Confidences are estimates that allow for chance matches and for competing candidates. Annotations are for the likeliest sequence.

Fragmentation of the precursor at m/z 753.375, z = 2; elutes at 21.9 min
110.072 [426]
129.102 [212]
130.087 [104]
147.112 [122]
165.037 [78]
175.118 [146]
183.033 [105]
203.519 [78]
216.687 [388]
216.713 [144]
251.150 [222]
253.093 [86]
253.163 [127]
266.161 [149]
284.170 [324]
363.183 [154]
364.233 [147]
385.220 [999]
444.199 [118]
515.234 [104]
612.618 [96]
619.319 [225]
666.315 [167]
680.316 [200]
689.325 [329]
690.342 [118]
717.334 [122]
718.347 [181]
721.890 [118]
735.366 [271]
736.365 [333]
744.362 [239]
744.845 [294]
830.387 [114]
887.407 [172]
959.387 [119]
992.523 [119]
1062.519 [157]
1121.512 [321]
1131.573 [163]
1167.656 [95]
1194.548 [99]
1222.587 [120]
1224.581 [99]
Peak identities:
147.11  y(1)
284.17  y(2)
444.20  y(3)
515.23  y(4)
830.39  y(7)
887.41  y(8)
1121.51  y(10)
385.22  b(3)
619.32  b(5)
1062.52  b(10)
1222.59  b(11)
680.32  b(12)++
129.10  y(1)-H2O
130.09  y(1)-NH3
266.16  y(2)-H2O
253.16  b(2)-NH3
744.36  precursor-H2O++
744.85  precursor-NH3++
110.07  imm H
Best candidate: IRDPHGPFAAC[Carbamidomethyl]HK (high)
Mods: carbamidomethylation on C11 | Formula: C66H100N22O17S | Bond coverage: 7 of 12 | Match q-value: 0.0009 | Protein match: Mucin-2 (Fcgbp, E9Q9C6) | Organism: Mus musculus | Measured neutral mass: 1504.735 Da

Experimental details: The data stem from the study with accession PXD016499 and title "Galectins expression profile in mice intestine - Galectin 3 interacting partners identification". Organism of origin: Mus musculus. Sample conditions: strain: C57BL/6; material: jejunum enterocytes. The peptides come from proteins digested with trypsin. Spectra were acquired by HCD fragmentation.